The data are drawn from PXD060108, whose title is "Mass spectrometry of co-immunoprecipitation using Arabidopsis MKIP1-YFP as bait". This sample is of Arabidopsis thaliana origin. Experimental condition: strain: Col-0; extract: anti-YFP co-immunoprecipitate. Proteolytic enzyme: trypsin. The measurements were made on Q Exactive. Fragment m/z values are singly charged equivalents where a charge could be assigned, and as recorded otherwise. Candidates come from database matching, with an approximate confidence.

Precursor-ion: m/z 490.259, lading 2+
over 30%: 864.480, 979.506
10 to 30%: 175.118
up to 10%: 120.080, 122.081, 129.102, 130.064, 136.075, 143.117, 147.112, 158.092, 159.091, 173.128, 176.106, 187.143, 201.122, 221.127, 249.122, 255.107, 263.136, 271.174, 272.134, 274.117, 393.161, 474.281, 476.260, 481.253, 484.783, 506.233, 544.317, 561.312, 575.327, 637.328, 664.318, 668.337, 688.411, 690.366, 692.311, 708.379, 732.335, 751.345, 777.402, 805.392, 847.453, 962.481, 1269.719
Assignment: DRFSWLR
Estimated confidence: 99%
Elemental formula: C45H66N14O11; Intensity explained: 79%; Backbone bonds with an ion: 6 of 6; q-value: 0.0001; Neutral mass: 978.503 Da
Matched peaks:
  120.080 imm(F)
  158.092 y1-NH3
  159.091 imm(W)
  175.118 y1
  255.107 b2-NH3
  271.174 y2-NH3
  272.134 b2
  474.281 y3
  481.253 prec-H2O²⁺
  506.233 b4
  561.312 y4
  664.318 a5
  690.366 y5-H2O
  692.311 b5
  708.379 y5
  777.402 a6
  805.392 b6
  847.453 y6-NH3
  864.480 y6
  979.506 prec